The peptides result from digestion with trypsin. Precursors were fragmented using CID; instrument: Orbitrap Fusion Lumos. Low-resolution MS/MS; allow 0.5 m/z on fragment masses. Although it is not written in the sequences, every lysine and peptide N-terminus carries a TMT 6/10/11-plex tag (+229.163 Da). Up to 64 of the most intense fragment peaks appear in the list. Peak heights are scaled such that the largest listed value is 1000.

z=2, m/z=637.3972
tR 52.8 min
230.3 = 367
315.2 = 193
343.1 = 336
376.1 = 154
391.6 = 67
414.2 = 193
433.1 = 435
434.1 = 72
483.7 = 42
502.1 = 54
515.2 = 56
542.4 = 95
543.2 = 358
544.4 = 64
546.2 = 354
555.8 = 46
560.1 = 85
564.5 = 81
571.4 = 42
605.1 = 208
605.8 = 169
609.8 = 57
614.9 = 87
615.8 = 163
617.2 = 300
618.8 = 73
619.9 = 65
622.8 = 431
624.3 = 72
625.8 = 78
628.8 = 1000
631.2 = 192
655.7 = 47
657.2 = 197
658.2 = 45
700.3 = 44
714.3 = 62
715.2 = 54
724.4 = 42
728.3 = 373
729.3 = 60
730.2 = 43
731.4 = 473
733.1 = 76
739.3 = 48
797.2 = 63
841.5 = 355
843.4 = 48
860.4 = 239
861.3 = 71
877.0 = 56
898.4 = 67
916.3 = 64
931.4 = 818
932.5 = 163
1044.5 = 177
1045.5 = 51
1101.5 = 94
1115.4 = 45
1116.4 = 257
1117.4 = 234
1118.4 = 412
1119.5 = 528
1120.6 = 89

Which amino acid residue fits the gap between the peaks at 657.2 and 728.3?
Here the gap is 71.1, a match for alanine (A) with its residue mass of 71.0.

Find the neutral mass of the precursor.
From (m/z − 1.00728) × 2 we get 1272.780 Da.

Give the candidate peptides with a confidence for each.
IAENALGK
Match confidence: 99%

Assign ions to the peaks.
{"931.4": "y7+", "731.4": "y5+", "433.1": "y2+", "728.3": "b5+", "543.2": "b3+", "841.5": "b6+", "546.2": "y3+", "343.1": "b1+", "617.2": "y4+", "860.4": "y6+", "657.2": "b4+", "414.2": "b2+", "315.2": "a1+", "932.5": "y7+ 13C", "376.1": "y1+", "434.1": "y2+ 13C", "861.3": "y6+ 13C", "898.4": "b7+", "714.3": "y5-NH3+", "729.3": "b5+ 13C", "515.2": "a3+", "843.4": "y6-NH3+", "658.2": "b4+ 13C", "700.3": "a5+"}